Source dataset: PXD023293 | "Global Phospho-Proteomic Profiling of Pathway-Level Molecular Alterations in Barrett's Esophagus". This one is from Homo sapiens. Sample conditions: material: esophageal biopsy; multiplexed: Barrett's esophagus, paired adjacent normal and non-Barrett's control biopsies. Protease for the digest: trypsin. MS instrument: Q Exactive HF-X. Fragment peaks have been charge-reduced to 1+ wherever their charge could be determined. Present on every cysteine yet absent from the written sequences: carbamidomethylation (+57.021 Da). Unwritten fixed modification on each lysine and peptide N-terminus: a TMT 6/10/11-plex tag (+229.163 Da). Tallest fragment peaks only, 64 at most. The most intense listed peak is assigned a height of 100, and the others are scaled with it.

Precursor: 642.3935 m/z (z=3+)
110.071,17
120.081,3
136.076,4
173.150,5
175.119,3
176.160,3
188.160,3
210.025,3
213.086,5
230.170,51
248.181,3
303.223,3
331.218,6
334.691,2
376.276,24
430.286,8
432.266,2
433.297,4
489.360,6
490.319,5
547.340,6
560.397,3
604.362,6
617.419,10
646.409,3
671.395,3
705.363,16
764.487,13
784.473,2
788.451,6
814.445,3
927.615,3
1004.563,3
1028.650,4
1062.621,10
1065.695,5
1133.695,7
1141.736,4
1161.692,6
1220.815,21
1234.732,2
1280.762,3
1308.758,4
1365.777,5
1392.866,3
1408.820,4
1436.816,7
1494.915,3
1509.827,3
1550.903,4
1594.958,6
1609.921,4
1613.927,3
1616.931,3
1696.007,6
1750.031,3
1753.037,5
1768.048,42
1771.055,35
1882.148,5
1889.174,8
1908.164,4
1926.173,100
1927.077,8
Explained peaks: {"y1 +K": 376.276, "y2 +L": 489.360, "y3 +A": 560.397, "y4 +G": 617.419, "y5 +F": 764.487, "y7 +KV": 1220.815, "y9 +GN(deam)": 1392.866, "y11 +TT": 1594.958, "b1 +T": 331.218, "b2 +T": 432.266, "b5 +TGN(deam)": 705.363, "b6 +K": 1062.621, "b7 +V": 1161.692, "b8 +F": 1308.758, "b9 +G": 1365.777, "b10 +A": 1436.816, "a1": 303.223, "a7": 1133.695, "a8": 1280.762, "a10": 1408.820, "immonium F": 120.081, "intact tag": 230.170}
Peptide: TTTGN(deam)KVFGALK
Confidence: 0.99
Modifications: deamidation on N5; Backbone bonds with an ion: 10 of 11; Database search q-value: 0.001; Protein match: Large ribosomal subunit protein uL18 (RPL5, P46777); Species: Homo sapiens; Observed mass: 1924.159 Da; Order not shown by the fragments: G4-N5